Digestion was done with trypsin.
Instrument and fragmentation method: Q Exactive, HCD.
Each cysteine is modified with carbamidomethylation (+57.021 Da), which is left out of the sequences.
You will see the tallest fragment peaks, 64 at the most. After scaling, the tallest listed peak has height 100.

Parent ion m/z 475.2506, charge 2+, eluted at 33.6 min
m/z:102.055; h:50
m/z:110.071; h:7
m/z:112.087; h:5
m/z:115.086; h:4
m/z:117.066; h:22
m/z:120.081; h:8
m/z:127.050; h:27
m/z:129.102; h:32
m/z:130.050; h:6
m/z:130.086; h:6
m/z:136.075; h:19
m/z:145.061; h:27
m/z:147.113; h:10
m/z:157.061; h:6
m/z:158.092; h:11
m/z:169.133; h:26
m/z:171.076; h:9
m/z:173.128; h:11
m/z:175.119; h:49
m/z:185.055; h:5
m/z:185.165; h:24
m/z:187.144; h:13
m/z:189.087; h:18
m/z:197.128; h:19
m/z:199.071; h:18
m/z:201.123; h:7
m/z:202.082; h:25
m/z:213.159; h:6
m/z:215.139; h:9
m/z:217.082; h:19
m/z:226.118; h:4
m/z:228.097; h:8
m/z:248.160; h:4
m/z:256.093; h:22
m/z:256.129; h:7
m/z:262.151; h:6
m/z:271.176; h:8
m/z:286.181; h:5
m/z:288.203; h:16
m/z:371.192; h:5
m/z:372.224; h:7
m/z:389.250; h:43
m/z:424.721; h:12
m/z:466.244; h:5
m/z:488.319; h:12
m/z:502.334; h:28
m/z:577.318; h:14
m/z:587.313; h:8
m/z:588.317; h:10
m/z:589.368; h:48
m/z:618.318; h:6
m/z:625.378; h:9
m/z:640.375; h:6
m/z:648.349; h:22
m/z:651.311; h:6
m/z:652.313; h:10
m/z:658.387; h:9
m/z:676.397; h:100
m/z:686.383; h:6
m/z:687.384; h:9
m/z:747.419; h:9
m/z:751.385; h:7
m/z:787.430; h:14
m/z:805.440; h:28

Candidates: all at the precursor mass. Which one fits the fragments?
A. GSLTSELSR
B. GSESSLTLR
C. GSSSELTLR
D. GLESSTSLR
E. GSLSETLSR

(B)

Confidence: 99%
Fragment annotation: 102.055 imm E; 112.087 imm R-NH3; 117.066 a2; 127.050 b2-H2O; 145.061 b2; 158.092 y1-NH3; 173.128 SL-CO internal; 175.119 y1; 187.144 LT-CO internal; 189.087 SE-CO internal; 197.128 LT-H2O internal; 199.071 SE-H2O internal; 201.123 SL internal; 215.139 LT internal; 217.082 SE internal; 256.093 b3-H2O; 271.176 y2-NH3; 286.181 y5-H2O++; 288.203 y2; 372.224 y3-NH3; 389.250 y3; 466.244 prec-H2O++; 502.334 y4; 589.368 y5; 658.387 y6-H2O; 676.397 y6; 787.430 y7-H2O; 805.440 y7